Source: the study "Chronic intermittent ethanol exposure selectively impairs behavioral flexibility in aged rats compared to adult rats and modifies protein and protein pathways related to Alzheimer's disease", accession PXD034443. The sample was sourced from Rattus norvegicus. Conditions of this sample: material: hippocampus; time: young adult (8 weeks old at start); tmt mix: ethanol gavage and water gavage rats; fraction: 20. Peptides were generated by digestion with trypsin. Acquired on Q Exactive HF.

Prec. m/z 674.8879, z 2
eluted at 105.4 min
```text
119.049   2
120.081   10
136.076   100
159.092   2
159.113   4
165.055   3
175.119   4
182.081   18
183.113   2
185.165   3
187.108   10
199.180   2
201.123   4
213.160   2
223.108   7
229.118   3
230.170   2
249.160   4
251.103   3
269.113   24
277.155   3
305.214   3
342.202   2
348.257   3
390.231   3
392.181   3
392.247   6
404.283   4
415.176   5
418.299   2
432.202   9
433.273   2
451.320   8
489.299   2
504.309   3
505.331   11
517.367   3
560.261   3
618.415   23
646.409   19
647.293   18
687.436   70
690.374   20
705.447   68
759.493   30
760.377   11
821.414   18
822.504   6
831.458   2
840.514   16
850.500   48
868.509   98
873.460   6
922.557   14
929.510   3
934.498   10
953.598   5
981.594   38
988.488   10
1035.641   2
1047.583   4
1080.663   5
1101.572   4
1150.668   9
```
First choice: [TMTpro]-SLLSYIVSY
Confidence in the match: 99%
Mods: a TMTpro tag on the N-terminus; Chemical formula: C58[13C]7H102N10[15N]2O18; Precursor mass error: +0.1 ppm; Precursor neutral mass: 1347.761 Da; Cleavage: one end was not made by the enzyme; Residues whose order the peaks leave open: none
Assignments:
136.076,Y immonium
159.113,VS-CO internal
182.081,y1+
183.113,LS-H2O internal
185.165,IV-CO internal
187.108,VS internal
201.123,LS internal
213.160,IV internal
249.160,YI-CO internal
251.103,y2-H2O+
269.113,y2+
277.155,YI internal
305.214,tag ion
392.247,b1+
505.331,b2+
618.415,b3+
687.436,b4-H2O+
705.447,b4+
840.514,a5+
850.500,b5-H2O+
868.509,b5+
953.598,a6+
981.594,b6+
1080.663,b7+